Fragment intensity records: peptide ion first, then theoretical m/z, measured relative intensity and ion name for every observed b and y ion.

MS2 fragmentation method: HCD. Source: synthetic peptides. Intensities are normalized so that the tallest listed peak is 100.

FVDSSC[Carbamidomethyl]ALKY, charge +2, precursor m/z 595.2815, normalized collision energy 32
182.081	9	y1+
247.144	34	b2+
310.176	47	y2+
362.171	11	b3+
423.260	13	y3+
449.203	1	b4+
494.297	9	y4+
654.328	8	y5+
741.360	11	y6+
767.303	2	b7+
828.392	24	y7+
943.419	100	y8+
1042.487	14	y9+

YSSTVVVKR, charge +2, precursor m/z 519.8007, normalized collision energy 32
175.119	31	y1+
251.103	53	b2+
251.179	2	y4++
300.713	12	y5++
303.214	14	y2+
338.135	2	b3+
351.237	13	y6++
394.753	51	y7++
402.282	36	y3+
438.269	49	y8++
439.182	3	b4+
501.351	95	y4+
538.251	2	b5+
600.419	54	y5+
701.467	42	y6+
788.499	100	y7+
875.531	63	y8+

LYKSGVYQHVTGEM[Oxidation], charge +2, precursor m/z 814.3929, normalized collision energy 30
166.053	63	y1+
277.155	26	b2+
295.096	15	y2+
352.117	22	y3+
405.250	15	b3+
453.165	72	y4+
492.282	30	b4+
538.780	9	b9++
549.303	9	b5+
552.233	18	y5+
638.838	12	b11++
648.372	22	b6+
676.319	100	y12++
689.292	50	y6+
731.870	37	b13++
757.851	29	y13++
811.435	10	b7+
817.351	17	y7+
939.493	18	b8+
980.414	42	y8+
1076.552	18	b9+
1079.483	9	y9+
1136.504	35	y10+
1175.621	34	b10+
1223.536	79	y11+
1276.668	16	b11+
1351.631	22	y12+